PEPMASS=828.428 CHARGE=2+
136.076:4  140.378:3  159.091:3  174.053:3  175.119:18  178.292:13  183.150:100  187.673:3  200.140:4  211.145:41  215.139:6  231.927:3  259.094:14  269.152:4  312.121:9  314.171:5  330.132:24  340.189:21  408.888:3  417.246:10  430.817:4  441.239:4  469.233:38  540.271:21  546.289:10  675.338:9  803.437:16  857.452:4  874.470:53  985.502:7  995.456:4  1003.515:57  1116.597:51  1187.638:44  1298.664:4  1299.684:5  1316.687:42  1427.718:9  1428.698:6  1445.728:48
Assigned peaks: 175.12 [y1+ +R], 417.25 [y3+ +LE], 546.29 [y4+ +E], 675.34 [y5+ +E], 803.44 [y6+ +K], 874.47 [y7+ +A], 1003.52 [y8+ +E], 1116.60 [y9+ +L], 1187.64 [y10+ +A], 1316.69 [y11+ +E], 1445.73 [y12+ +E], 211.15 [b2+ +(+26.02)-AL], 340.19 [b3+ +E], 469.23 [b4+ +E], 540.27 [b5+ +A], 857.45 [y7-NH3+], 985.50 [y8-H2O+], 1298.66 [y11-H2O+], 1427.72 [y12-H2O+], 1428.70 [y12-NH3+], 183.15 [a2+], 441.24 [a4+], 200.14 [int(AK)], 259.09 [int(EE)], 312.12 [int(EEA-H2O)], 314.17 [int(EAL)], 330.13 [int(EEA)]
Peptide call: (+26.02)-ALEEALEAKEELER 0.85; other 0.15
Modifications: an acetaldehyde adduct on the N-terminus
Calculated mass: 1654.8414 Da
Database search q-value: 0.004
Precursor neutral mass: 1654.841 Da
Order not fixed by the main ion series: A1-L2, L12-E13

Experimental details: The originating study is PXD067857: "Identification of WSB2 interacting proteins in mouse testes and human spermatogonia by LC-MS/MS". The study covers Homo sapiens and Mus musculus. Sample conditions: material: testis lysate; treatment: anti-WSB2 pull-down. The protease here was trypsin. The instrument in this experiment was Orbitrap Fusion Lumos. Fragment peaks have been charge-reduced to 1+ wherever their charge could be determined.